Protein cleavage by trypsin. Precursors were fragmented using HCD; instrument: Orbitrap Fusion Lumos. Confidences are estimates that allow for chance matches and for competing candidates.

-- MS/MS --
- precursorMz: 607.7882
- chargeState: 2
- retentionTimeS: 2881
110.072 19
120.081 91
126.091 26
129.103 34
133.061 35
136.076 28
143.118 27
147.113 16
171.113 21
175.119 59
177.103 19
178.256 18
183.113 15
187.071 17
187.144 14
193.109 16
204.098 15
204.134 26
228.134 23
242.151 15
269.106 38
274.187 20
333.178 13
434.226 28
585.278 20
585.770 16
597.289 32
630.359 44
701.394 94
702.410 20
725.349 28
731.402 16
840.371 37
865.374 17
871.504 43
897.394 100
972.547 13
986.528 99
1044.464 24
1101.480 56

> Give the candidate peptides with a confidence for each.
LGFGDQYTEGK (confidence 0.99)

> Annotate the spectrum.
147.113 -> y1, 204.134 -> y2, 333.178 -> y3, 434.226 -> y4, 597.289 -> y5, 725.349 -> y6, 840.371 -> y7, 897.394 -> y8, 1044.464 -> y9, 1101.480 -> y10, 171.113 -> b2, 129.103 -> y1-H2O, 865.374 -> b8-NH3, 143.118 -> a2, 187.071 -> int EG, 120.081 -> Imm-F, 136.076 -> Imm-Y

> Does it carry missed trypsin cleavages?
Count: 0.

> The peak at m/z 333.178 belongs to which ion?
You are looking at y3 at m/z 333.178, which corresponds to the last 3 residues (EGK), charge 1+.

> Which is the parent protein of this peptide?
Anaerobic dimethyl sulfoxide reductase, A subunit, DmsA/YnfE (Moth_1386, Q2RIP0), residues 569 to 579 (other genes whose proteins hold it: 1).